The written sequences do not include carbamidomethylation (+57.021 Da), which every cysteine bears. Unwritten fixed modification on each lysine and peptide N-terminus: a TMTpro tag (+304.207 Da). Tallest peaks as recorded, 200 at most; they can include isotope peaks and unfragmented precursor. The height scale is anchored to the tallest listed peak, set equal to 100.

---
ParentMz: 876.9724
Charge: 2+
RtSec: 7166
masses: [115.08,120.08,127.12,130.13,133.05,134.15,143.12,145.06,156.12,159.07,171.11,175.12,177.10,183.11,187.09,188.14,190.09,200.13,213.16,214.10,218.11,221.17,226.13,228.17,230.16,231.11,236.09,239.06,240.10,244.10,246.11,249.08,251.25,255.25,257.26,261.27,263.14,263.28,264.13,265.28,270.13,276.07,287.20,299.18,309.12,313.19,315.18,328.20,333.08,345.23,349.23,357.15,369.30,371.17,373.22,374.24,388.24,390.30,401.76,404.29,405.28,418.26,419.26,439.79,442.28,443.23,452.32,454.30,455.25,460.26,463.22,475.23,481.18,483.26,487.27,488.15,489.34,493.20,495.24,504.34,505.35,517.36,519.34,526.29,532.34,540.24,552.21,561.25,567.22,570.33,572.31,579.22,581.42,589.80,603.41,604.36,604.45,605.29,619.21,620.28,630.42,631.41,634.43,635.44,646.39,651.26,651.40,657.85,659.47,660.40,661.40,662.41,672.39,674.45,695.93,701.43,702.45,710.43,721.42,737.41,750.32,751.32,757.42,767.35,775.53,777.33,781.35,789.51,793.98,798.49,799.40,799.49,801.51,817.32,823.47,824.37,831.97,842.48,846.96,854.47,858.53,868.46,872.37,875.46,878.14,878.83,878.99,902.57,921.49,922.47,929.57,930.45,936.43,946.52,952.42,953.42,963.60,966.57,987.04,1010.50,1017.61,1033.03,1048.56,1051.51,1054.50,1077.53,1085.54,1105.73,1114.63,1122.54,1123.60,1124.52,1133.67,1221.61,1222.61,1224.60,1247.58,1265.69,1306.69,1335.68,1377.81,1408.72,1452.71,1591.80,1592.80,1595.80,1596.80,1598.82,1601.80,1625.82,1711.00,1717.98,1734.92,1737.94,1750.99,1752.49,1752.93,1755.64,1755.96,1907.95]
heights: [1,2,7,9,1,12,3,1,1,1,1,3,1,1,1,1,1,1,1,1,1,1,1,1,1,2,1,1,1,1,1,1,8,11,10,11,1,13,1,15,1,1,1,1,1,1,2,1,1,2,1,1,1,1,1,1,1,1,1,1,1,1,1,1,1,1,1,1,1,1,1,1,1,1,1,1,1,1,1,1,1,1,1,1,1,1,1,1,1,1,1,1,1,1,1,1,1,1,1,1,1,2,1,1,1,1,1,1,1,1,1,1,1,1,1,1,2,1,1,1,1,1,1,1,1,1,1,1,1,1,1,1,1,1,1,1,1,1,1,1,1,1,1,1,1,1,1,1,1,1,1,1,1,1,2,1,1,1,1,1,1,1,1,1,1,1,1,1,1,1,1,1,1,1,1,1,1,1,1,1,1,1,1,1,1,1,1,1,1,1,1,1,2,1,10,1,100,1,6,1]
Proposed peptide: NIVAVGAGFCDGLR (probable, 90%)
Modifications: only the fixed ones | Formula: C70[13C]7H126N20[15N]2O22S | Calculated monoisotopic mass: 1751.9313 Da | Precursor mass error: -0.6 ppm | Intensity explained: 55% | Bonds covered: 12 of 13 | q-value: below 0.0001 | Order taken from the database: G12-L13
Peak assignments:
| m/z | ion |
|---|---|
| 120.08 | immonium F |
| 127.12 | reporter ion |
| 130.13 | reporter ion |
| 134.15 | reporter ion |
| 175.12 | y1 |
| 328.20 | y3-NH3 |
| 345.23 | y3 |
| 419.26 | b1 |
| 443.23 | y4-NH3 |
| 460.26 | y4 |
| 504.34 | a2 |
| 532.34 | b2 |
| 603.41 | a3 |
| 620.28 | y5 |
| 631.41 | b3 |
| 674.45 | a4 |
| 702.45 | b4 |
| 750.32 | y6-NH3 |
| 751.32 | y6-NH3 13C |
| 767.35 | y6 |
| 801.51 | b5 |
| 824.37 | y7 |
| 858.53 | b6 |
| 868.46 | prec-NH3++ |
| 929.57 | b7 |
| 952.42 | y9 |
| 953.42 | y9 13C |
| 1051.51 | y10 |
| 1122.54 | y11 |
| 1133.67 | b9 |
| 1221.61 | y12 |
| 1222.61 | y12 13C |
| 1408.72 | b11 |
| 1752.93 | prec |

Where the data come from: The sample was prepared from Cricetulus griseus. Recorded for this sample: run type: fraction series; strain: CHO-K1 GS; material: cells; extract: tryptic peptides, high pH reversed-phase fraction; fraction: fraction 3. The proteins were cleaved with trypsin. The instrument in this experiment was timsTOF Pro.